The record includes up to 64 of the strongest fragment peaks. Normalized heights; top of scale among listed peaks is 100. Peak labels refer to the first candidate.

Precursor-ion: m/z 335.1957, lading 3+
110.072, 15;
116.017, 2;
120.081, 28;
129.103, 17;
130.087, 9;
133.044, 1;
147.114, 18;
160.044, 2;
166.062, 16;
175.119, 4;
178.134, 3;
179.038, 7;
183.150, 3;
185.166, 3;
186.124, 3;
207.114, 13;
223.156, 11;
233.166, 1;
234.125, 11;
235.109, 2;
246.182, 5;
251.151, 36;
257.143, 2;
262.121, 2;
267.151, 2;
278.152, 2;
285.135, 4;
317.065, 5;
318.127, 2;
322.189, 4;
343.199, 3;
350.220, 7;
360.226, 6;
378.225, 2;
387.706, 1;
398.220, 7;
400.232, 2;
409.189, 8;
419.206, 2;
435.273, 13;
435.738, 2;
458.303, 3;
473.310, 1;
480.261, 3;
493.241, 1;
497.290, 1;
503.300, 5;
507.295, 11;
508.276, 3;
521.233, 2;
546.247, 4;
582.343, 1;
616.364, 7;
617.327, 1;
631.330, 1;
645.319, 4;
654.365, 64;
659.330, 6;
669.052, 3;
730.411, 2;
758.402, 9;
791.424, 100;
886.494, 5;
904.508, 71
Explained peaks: y1 (147.114) | y2 (246.182) | y3 (360.226) | y4 (507.295) | y5 (654.365) | y6 (791.424) | y7 (904.508) | b3 (350.220) | b4 (497.290) | b6 (758.402) | y1-H2O (129.103) | y1-NH3 (130.087) | y3-NH3 (343.199) | y6-NH3 2+ (387.706) | a2 (185.166) | a6 (730.411) | int(LH-CO) (223.156) | int(FN-CO) (234.125) | int(LH) (251.151) | int(HF-CO) (257.143) | int(FN) (262.121) | int(HF) (285.135) | int(LHF) (398.220) | int(FFN) (409.189) | int(HFFN) (546.247) | immonium H (110.072) | immonium F (120.081)
Candidates: {"VLHFFNVK": "99%"}
Theoretical neutral mass: 1002.5651 Da | Cleavages seen: 7 of 7 | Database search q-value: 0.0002 | Taxon: Homo sapiens | Neutral mass: 1002.565 Da

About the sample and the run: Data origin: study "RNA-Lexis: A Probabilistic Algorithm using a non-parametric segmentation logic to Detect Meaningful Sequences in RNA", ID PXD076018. organism=Homo sapiens. Proteins were digested with trypsin. Recorded on Orbitrap Exploris 480. Fragment peaks have been charge-reduced to 1+ wherever their charge could be determined.